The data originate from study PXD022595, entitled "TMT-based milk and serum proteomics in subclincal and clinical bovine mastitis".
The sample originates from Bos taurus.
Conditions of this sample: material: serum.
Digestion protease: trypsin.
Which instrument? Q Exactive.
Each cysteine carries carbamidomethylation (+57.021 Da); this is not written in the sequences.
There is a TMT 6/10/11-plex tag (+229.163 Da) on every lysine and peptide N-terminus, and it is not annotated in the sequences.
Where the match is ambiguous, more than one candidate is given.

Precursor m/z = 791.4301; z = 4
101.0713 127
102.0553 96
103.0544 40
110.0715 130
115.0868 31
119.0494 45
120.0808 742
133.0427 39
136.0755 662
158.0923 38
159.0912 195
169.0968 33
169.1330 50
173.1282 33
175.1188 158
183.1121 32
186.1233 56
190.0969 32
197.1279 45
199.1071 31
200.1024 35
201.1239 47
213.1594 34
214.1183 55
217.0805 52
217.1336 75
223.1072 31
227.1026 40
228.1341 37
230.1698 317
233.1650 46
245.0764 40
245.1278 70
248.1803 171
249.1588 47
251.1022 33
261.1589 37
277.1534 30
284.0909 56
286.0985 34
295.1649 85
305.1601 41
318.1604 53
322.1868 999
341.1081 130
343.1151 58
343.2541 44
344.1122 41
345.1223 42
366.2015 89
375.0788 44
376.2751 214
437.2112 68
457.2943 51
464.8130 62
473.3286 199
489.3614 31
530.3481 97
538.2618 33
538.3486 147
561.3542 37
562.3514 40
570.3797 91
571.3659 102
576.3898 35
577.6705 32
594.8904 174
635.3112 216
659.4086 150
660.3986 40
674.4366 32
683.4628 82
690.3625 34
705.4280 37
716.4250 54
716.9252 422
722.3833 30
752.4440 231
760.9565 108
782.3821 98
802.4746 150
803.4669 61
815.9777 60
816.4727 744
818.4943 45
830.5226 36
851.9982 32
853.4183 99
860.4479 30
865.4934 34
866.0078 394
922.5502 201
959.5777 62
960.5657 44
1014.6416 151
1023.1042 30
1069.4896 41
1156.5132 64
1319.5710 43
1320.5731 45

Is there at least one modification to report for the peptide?
Yes, report deamidation on N21.

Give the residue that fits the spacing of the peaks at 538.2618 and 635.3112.
Taking the difference yields 97.0494, in agreement with proline (P), residue mass 97.0528.

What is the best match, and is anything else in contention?
LLDKFIEDAQVLYSSEAFPTN[+0.9840]FR
Confidence: 0.99

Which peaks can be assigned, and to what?
imm(Q) = 101.0713, imm(E) = 102.0553, imm(F) = 120.0808, imm(Y) = 136.0755, y1-NH3+ = 158.0923, y1+ = 175.1188, int PT = 199.1071, int AQ = 200.1024, int VL = 213.1594, int SE = 217.0805, int FP-CO = 217.1336, int YS-CO = 223.1072, int QV = 228.1341, whole tag = 230.1698, int FI-CO = 233.1650, int ED = 245.0764, int FP = 245.1278, int LY-CO = 249.1588, int YS = 251.1022, int FI = 261.1589, int LY = 277.1534, y2-NH3+ = 305.1601, y5++ = 318.1604, y2+ = 322.1868, b1+ = 343.2541, y3+ = 437.2112, b4++ = 464.8130, y4+ = 538.2618, b5++ = 538.3486, b3+ = 571.3659, b6++ = 594.8904, y5+ = 635.3112, b7++ = 659.4086, b8++ = 716.9252, b9++ = 752.4440, y6+ = 782.3821, b10++ = 816.4727, y7+ = 853.4183, b11++ = 866.0078, b12++ = 922.5502, y9+ = 1069.4896

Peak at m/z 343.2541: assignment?
It is b1+ at m/z 343.2541: the first residue (L), charge 1+.

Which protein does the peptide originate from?
Serpin A3-1 (SERPINA3-1, Q9TTE1), residues 143 to 165; number of other genes with the same peptide: 2.

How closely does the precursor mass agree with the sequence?
m/z calculated: 791.4245. Resulting error: +7.0 ppm.